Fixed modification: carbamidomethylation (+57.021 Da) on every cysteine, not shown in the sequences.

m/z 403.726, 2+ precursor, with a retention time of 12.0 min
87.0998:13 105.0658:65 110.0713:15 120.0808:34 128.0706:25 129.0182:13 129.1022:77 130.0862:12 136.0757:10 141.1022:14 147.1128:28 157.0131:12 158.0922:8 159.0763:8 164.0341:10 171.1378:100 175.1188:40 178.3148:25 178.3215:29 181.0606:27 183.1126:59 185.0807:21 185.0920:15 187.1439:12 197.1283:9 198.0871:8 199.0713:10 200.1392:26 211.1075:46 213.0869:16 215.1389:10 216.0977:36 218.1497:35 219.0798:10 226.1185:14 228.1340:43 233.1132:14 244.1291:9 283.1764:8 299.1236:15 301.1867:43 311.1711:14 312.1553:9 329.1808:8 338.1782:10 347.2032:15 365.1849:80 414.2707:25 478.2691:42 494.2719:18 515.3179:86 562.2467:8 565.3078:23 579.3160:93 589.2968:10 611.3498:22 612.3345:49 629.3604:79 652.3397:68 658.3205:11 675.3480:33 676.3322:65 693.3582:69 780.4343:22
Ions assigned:
mz,ion
579.3160,y5
515.3179,y5-CH4SO
365.1849,y3
629.3604,y6-CH4SO
129.1022,y1-H2O
693.3582,y6
676.3322,y6-NH3
211.1075,b2-NH3
228.1340,b2
301.1867,a3
478.2691,y4
218.1497,y2
675.3480,y6-H2O
147.1128,y1
200.1392,a2
414.2707,y4-CH4SO
311.1711,b3-H2O
130.0862,y1-NH3
338.1782,y6-H2O²⁺
589.2968,b5
312.1553,b3-NH3
329.1808,b3
Candidates, best first: {"LNTLM[Oxidation]AK": "confident, 99%"}
Elemental formula: C34H63N9O11S
Calculated monoisotopic mass: 805.4368 Da
Explained intensity: 49%
Bonds covered: 6 of 6
Neutral mass: 805.437 Da
Order taken from the database: none
Likely also present: SQPDKSAFATR [z=3] - y1 175.1188, b2 216.0977, y3 347.2032, y4 494.2719, y5 565.3078, y6 652.3397, y7 780.4343

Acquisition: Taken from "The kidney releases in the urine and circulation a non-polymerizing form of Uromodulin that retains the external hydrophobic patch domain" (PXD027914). Recorded for this sample: organism: Homo sapiens; method: Orbitrap Fusion Lumos, trypsin digest, EThcD. enzyme=trypsin. Fragmentation was carried out by HCD.